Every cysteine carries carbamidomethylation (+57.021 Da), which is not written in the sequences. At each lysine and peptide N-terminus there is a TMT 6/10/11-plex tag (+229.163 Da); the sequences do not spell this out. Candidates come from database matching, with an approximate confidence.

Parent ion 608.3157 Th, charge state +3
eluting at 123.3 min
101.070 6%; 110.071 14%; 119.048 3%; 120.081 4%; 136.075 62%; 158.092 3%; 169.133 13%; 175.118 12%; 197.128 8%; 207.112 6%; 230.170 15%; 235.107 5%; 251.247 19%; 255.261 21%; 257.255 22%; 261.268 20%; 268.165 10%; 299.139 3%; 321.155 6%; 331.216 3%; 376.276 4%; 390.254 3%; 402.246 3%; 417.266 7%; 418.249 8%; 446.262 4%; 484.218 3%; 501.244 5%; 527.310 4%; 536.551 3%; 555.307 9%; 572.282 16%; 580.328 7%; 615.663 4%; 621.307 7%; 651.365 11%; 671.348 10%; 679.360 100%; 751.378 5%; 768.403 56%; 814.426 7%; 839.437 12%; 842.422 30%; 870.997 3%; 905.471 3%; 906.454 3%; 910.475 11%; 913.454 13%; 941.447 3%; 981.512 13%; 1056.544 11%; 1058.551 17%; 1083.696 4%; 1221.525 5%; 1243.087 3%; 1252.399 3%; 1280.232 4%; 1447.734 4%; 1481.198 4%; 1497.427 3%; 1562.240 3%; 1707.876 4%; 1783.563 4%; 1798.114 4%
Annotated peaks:
679.360 b5
136.075 imm. Y
768.403 y6
842.422 b6
572.282 y4
230.170 tag ion
981.512 y9
169.133 internal PV-CO
913.454 b7
175.118 y1
839.437 y7
651.365 a5
910.475 y8
268.165 internal APV
671.348 y5
197.128 internal PV
814.426 a6
417.266 a3
207.112 internal AY-CO
321.155 y2-NH3
751.378 y6-NH3
235.107 internal AY
501.244 y3
484.218 y3-NH3
158.092 y1-NH3
Interpretation: SGAYAYAAAPVAYYR
Confidence: firm, 99%
Lower-ranked matches: none found
PTMs: only the fixed ones
Mass error: -0.0 ppm
Share of listed intensity explained: 63%
From protein: Collagen, type IV, alpha (MGAL_10B056450, A0A8B6EZ83)
Protein positions: 66-80
Taxon: Mytilus galloprovincialis
Observed mass: 1821.925 Da

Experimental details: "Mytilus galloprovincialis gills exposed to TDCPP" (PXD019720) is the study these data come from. Species: Mytilus galloprovincialis. Sample details: run type: fraction series; material: gills; mixed conditions: control, solvent control (acetone) and TDCPP 10 µg/L at 7 and 28 days; extract: high pH reversed-phase peptide fraction; fraction: fraction 4. Digestion was done with trypsin. Instrument for these spectra: LTQ Orbitrap Elite.